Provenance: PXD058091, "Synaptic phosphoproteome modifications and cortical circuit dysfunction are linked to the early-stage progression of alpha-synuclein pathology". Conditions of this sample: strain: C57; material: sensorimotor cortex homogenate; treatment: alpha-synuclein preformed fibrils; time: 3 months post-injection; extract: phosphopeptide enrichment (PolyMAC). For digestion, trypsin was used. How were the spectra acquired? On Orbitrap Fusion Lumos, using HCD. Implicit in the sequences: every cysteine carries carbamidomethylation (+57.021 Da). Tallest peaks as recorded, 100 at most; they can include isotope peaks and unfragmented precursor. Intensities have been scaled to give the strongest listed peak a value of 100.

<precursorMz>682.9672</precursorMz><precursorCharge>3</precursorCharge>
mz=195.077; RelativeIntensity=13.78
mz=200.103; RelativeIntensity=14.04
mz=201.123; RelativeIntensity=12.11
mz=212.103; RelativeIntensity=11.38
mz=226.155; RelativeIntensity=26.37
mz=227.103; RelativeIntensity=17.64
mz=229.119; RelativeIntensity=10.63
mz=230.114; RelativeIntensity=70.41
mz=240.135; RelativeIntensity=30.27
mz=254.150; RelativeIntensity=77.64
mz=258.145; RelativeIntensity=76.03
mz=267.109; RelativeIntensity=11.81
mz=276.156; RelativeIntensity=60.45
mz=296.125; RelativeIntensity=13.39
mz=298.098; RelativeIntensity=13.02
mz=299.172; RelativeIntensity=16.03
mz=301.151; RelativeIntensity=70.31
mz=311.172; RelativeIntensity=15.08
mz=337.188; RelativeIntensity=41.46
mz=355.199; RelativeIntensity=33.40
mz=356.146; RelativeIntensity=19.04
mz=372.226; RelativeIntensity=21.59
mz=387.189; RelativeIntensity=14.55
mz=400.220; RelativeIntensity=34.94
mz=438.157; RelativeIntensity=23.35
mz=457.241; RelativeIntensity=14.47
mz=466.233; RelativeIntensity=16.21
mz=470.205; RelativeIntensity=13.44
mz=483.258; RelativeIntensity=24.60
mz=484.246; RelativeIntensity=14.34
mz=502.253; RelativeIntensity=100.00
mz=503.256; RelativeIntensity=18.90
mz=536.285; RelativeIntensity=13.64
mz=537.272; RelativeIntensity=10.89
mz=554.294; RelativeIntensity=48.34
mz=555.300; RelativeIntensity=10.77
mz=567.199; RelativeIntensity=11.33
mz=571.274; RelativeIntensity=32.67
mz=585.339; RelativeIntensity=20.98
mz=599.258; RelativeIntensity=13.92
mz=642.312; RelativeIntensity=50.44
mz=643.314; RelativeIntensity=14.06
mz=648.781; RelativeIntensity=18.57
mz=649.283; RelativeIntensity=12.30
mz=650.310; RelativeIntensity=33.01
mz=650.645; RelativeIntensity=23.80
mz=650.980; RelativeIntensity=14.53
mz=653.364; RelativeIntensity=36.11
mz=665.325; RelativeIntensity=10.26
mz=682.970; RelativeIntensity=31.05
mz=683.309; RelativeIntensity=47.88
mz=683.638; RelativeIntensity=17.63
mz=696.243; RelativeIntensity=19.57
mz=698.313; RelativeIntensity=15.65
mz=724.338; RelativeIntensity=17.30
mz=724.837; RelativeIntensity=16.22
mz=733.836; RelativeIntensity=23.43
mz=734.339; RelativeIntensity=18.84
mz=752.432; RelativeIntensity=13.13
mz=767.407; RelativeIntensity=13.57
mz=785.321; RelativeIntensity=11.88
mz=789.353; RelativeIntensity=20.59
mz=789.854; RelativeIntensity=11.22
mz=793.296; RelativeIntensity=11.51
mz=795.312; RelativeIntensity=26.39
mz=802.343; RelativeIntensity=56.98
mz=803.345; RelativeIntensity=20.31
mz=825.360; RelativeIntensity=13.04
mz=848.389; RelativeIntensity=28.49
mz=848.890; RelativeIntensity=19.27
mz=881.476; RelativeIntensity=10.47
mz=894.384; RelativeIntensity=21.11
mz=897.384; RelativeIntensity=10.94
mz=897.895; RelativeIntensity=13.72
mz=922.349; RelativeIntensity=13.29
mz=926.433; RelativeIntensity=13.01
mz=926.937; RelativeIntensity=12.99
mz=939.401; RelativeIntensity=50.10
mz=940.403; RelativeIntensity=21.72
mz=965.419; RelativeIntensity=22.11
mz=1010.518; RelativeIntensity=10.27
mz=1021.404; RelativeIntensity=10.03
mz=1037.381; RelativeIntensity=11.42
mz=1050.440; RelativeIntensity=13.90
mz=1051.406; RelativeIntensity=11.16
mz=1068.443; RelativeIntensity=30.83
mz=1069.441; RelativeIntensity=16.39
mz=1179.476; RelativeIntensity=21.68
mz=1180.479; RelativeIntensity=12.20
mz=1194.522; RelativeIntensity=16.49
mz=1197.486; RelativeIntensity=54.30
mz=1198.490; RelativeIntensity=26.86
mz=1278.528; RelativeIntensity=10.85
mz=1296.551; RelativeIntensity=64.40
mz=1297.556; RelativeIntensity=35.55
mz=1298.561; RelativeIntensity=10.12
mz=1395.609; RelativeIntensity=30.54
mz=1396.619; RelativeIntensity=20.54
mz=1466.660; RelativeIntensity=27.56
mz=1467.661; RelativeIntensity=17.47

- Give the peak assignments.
  m/z 200.103: int. QA
m/z 201.123: int. VT
m/z 212.103: int. TQ-H2O
m/z 226.155: a3
m/z 227.103: int. PE
m/z 229.119: int. VE
m/z 230.114: int. TQ
m/z 254.150: b3
m/z 258.145: y2-H2O
m/z 267.109: int. EH
m/z 276.156: y2
m/z 298.098: int. HC
m/z 299.172: int. QAV
m/z 301.151: int. TQA
m/z 337.188: b4-H2O
m/z 355.199: b4
m/z 356.146: int. PEE
m/z 387.189: y3-H2O
m/z 400.220: int. VTQA
m/z 466.233: b5-NH3
m/z 470.205: y8-H3PO4 2+
m/z 483.258: b5
m/z 484.246: y4-H2O
m/z 502.253: y4
m/z 503.256: y4 isotope
m/z 536.285: b6-H2O
m/z 537.272: b6-NH3
m/z 554.294: b6
m/z 555.300: b6 isotope
m/z 571.274: y5-H3PO4
m/z 642.312: y6-H3PO4
m/z 643.314: y6-H3PO4 isotope
m/z 648.781: y11-H3PO4 2+
m/z 649.283: y11-H3PO4 2+ isotope
m/z 650.310: precursor-H3PO4 3+
m/z 650.645: precursor-H3PO4 3+ isotope
m/z 650.980: precursor-H3PO4 3+ 2nd isotope
m/z 653.364: b7
m/z 682.970: precursor 3+
m/z 683.309: precursor 3+ isotope
m/z 683.638: precursor 3+ 2nd isotope
m/z 698.313: y12-H3PO4 2+
m/z 724.338: b14-H3PO4 2+
m/z 724.837: b14-H3PO4 2+ isotope
m/z 733.836: y13-H3PO4 2+
m/z 734.339: y13-H3PO4 2+ isotope
m/z 752.432: b8
m/z 802.343: y7-H3PO4
m/z 803.345: y7-H3PO4 isotope
m/z 848.389: y15-H3PO4 2+
m/z 848.890: y15-H3PO4 2+ isotope
m/z 881.476: b9
m/z 897.384: y15 2+
m/z 926.433: y17-H3PO4 2+
m/z 926.937: y17-H3PO4 2+ isotope
m/z 939.401: y8-H3PO4
m/z 940.403: y8-H3PO4 isotope
m/z 1010.518: b10
m/z 1037.381: y8
m/z 1068.443: y9-H3PO4
m/z 1069.441: y9-H3PO4 isotope
m/z 1197.486: y10-H3PO4
m/z 1198.490: y10-H3PO4 isotope
m/z 1296.551: y11-H3PO4
m/z 1297.556: y11-H3PO4 isotope
m/z 1298.561: y11-H3PO4 2nd isotope
m/z 1466.660: y13-H3PO4
m/z 1467.661: y13-H3PO4 isotope

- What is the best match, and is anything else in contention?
  PGVTQAVVEEHCAS[Phospho]PEEK, high, 99%

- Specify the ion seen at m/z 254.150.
  The identity of the m/z 254.150 peak is b3: the first 3 residues (PGV), charge 1+.

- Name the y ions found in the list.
  y2, y4, y8 and y15.

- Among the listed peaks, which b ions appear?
  b3, b4, b5, b6, b7, b8, b9 and b10.

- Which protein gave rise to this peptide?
  Microtubule-associated protein 1B (Map1b, P14873), residues 1294 to 1311.